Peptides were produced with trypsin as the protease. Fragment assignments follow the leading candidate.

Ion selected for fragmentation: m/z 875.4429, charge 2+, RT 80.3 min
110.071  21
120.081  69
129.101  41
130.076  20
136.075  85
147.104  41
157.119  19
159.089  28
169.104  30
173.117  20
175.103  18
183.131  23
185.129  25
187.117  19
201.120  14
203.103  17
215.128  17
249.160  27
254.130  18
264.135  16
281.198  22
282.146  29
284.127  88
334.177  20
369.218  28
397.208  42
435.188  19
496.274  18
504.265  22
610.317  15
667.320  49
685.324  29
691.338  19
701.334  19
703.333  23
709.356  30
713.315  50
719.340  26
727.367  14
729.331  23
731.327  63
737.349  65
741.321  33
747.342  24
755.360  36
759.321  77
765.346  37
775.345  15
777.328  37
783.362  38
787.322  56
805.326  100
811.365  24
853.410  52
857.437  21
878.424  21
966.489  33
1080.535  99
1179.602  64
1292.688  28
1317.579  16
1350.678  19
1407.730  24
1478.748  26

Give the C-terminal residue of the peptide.
Lysine, K.

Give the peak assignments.
y1-18 (129.101); imm(Y) (136.075); imm(W) (159.089); PADL internal (397.208); PADLV internal (496.274); y4 (504.265); PADLVN internal (610.317); y6 (853.410); y7 (966.489); y8 (1080.535); y9 (1179.602); y10 (1292.688); y12 (1478.748)

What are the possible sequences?
#1 SSPADLVNLWYDEIK (prob. 99%)

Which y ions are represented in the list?
y4, y6, y7, y8, y9, y10 and y12.